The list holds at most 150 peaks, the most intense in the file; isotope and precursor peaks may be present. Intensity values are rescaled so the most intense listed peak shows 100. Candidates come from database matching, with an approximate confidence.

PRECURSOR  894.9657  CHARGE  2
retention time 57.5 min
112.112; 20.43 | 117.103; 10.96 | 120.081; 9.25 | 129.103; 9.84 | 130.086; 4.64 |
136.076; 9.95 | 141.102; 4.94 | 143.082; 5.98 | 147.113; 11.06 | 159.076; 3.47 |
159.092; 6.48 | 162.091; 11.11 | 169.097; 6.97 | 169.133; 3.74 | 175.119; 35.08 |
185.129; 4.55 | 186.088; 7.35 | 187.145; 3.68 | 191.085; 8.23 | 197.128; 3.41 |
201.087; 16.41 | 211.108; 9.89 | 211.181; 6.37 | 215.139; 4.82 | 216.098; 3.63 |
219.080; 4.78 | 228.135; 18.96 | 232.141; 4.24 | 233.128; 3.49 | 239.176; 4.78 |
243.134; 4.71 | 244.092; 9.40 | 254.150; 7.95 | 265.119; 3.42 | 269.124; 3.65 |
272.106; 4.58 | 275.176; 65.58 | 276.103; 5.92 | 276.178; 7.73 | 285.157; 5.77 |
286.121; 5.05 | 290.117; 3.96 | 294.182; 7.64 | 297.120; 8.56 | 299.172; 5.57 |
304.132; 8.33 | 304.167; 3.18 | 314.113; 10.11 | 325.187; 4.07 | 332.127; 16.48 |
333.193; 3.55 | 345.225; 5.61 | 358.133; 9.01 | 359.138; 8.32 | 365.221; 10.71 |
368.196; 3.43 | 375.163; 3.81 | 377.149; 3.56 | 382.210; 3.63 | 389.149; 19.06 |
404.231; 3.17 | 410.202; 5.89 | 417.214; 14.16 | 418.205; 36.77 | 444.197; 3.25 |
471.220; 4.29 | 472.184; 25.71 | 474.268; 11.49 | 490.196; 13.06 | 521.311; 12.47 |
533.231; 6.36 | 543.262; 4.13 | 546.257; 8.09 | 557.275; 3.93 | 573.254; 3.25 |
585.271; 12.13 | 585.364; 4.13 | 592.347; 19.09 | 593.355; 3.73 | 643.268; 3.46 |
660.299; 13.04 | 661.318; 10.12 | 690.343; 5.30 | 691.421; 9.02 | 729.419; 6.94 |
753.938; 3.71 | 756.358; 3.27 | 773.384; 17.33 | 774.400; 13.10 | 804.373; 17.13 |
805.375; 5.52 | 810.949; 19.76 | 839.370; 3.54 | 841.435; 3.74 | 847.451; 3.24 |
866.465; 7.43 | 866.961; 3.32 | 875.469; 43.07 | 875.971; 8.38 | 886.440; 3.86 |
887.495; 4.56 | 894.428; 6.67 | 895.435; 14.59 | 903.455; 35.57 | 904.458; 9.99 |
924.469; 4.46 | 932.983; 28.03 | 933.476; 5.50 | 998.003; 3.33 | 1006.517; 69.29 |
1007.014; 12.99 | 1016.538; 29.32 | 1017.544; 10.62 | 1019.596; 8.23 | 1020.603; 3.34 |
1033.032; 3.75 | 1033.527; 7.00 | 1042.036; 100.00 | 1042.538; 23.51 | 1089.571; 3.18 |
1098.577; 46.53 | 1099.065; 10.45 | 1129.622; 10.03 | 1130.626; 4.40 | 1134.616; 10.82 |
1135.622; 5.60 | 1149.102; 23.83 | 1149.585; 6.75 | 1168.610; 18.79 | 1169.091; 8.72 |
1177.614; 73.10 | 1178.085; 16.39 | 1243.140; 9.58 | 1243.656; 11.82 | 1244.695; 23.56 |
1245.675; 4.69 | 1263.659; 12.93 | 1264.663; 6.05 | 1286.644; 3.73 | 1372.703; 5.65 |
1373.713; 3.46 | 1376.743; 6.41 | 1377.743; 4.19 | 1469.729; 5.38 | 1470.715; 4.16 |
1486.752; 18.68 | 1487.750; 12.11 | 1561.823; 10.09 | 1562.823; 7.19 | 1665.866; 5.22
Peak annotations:
175.12	y1
232.14	y2
345.23	y3
474.27	y4
690.34	y6
903.46	y8
1016.54	y9
1129.62	y10
1243.66	y11
1372.70	y12
1486.75	y13
417.21	b3
546.26	b4
660.30	b5
773.38	b6
1469.73	y13-NH3
285.16	b2-H2O
643.27	b5-NH3
756.36	b6-NH3
162.09	a1
275.18	a2
886.44	p-NH3²⁺
358.13	int. NEN
471.22	int. INEN
136.08	imm(Y)
276.18	a2 isotope
904.46	y8 isotope
1017.54	y9 isotope
1130.63	y10 isotope
1373.71	y12 isotope
1487.75	y13 isotope
Best candidate: (+26)-YINENLIVNTDELGR, 90%
Mods: an acetaldehyde adduct on the N-terminus
Mass error: +6.4 ppm
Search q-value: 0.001
Species: Homo sapiens
Neutral mass: 1787.917 Da
Order not shown by the fragments: Y1-I2, V8-N9, T10-D11

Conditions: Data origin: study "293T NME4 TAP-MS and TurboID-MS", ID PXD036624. The origin of the sample is Homo sapiens. The proteins underwent trypsin digestion. Spectra from Q Exactive HF, fragmentation method HCD.